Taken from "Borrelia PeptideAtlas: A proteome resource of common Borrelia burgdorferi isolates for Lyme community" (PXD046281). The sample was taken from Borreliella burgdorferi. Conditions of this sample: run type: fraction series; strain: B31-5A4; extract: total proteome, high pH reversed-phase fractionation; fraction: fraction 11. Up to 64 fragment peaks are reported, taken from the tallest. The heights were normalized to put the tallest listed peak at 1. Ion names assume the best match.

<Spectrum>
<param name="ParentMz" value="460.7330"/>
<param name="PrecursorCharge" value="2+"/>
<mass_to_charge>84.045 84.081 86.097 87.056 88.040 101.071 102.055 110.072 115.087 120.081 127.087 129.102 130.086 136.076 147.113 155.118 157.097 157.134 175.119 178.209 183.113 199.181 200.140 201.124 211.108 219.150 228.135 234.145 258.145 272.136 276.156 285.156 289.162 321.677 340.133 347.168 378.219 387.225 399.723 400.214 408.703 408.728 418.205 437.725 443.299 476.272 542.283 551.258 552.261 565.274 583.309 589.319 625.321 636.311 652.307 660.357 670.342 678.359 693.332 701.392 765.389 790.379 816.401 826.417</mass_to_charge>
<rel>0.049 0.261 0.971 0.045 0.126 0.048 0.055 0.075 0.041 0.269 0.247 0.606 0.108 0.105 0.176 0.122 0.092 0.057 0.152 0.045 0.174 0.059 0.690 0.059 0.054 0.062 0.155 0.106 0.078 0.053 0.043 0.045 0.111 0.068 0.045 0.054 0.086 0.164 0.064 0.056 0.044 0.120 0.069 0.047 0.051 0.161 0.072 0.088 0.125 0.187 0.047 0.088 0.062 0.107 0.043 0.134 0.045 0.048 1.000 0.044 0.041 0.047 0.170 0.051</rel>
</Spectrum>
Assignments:
175.119,y1+
289.162,y2+
418.205,y3+
565.274,y4+
636.311,y5+
693.332,y6+
347.168,y6++
228.135,b2+
285.156,b3+
272.136,y2-NH3+
211.108,b2-NH3+
87.056,a1+
200.140,a2+
86.097,imm(L/I)
120.081,imm(F)
Assignment: NLGAFQ(+0.98)NR
Confidence: likely
Close rivals: NLGAFQN(+0.98)R, unlikely
Localization is not certain.
Neutral mass: 919.451 Da